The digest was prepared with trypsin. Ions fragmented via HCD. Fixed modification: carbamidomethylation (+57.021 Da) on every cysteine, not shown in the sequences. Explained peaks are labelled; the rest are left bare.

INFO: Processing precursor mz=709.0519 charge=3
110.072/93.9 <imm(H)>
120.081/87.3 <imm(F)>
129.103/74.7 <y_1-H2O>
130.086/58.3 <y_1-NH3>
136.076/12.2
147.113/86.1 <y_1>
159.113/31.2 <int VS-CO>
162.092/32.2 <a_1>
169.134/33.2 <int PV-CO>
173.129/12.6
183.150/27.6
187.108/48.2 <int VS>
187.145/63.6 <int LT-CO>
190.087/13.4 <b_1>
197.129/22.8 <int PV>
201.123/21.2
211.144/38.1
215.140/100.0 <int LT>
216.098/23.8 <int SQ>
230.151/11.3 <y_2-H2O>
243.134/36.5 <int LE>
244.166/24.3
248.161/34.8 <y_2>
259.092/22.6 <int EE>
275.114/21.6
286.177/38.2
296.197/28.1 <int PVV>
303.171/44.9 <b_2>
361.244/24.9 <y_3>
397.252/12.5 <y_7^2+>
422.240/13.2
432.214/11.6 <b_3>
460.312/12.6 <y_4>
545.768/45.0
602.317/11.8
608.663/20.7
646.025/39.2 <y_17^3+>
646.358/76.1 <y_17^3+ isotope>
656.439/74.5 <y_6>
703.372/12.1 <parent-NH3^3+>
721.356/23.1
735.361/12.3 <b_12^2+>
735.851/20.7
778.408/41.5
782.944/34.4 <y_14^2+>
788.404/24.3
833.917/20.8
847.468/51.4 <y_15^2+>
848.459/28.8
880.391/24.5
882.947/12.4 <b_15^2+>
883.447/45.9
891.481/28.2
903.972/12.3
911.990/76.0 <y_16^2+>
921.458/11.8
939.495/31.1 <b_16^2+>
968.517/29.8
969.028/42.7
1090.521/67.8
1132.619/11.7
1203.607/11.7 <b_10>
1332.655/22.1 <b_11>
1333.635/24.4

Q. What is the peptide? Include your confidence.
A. {"(ac)-FLEEATRVSQEHPVVLTK": 0.99}